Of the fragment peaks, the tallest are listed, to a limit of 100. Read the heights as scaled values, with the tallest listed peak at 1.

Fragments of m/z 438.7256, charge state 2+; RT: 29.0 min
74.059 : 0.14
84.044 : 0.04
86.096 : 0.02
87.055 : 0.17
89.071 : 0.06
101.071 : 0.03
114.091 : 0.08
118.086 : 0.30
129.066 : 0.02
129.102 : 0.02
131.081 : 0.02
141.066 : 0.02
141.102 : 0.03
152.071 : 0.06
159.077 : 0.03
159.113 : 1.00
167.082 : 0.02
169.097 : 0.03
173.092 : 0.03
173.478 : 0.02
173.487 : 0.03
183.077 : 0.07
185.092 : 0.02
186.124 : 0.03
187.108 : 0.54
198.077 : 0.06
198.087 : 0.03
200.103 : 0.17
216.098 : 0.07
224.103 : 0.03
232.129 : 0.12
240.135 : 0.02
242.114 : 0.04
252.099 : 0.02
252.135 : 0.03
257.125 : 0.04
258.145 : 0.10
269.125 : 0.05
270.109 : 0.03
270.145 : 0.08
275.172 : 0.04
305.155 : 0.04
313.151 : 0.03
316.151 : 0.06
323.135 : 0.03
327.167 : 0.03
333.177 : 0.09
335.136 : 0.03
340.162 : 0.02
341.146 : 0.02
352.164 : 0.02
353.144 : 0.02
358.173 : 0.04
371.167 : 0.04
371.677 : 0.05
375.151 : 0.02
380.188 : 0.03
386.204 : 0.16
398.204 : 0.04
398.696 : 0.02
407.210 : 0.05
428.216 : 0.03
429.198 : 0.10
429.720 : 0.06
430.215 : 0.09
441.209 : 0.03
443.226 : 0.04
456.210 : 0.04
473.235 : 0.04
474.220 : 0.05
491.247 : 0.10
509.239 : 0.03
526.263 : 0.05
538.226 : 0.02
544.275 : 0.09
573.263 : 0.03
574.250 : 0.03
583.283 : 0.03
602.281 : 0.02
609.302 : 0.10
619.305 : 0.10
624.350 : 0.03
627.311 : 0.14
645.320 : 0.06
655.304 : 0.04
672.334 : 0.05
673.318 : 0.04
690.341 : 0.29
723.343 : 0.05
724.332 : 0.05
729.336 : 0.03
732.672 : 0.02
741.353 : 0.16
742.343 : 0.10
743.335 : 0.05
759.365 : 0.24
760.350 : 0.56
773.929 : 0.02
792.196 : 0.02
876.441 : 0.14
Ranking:
1. SVAQGTTNV - 0.99
Modified residues: none; Elemental formula: C35H61N11O15; Calculated monoisotopic mass: 875.4349 Da; Backbone bonds with an ion: 7 of 8; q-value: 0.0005; Taxon: Homo sapiens; Measured neutral mass: 875.437 Da; Stretches of unproven order: S1-V2
Peak annotations: 74.059: imm T, 84.044: imm Q-NH3, 87.055: imm N, 101.071: imm Q, 118.086: y1, 131.081: int(GT-CO), 141.066: int(GT-H2O), 159.077: int(GT), 159.113: a2, 169.097: b2-H2O, 187.108: b2, 198.087: int(TN-H2O), 200.103: int(AQ), 216.098: int(TN), 232.129: y2, 240.135: b3-H2O, 257.125: int(AQG), 258.145: b3, 316.151: y3-NH3, 333.177: y3, 358.173: int(AQGT), 386.204: b4, 429.720: p-H2O++, 430.215: p-NH3++, 443.226: b5, 473.235: y5-H2O, 474.220: y5-NH3, 491.247: y5, 526.263: b6-H2O, 544.275: b6, 602.281: y6-NH3, 619.305: y6, 627.311: b7-H2O, 645.320: b7, 672.334: y7-H2O, 673.318: y7-NH3, 690.341: y7, 741.353: b8-H2O, 742.343: b8-NH3, 759.365: b8, 876.441: p

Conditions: Organism: Homo sapiens. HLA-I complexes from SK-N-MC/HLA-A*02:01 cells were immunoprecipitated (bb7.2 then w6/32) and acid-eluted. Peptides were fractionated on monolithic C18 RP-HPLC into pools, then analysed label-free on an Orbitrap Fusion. Sample conditions: run type: fraction series; strain: SK-N-MC expressing HLA-A*02:01; material: cells; health: Ewing sarcoma; treatment: untreated; extract: HLA class I peptides (bb7.2 immunoprecipitation); fraction: 8. Prep note: protease digestion skipped. Recorded on Orbitrap Fusion.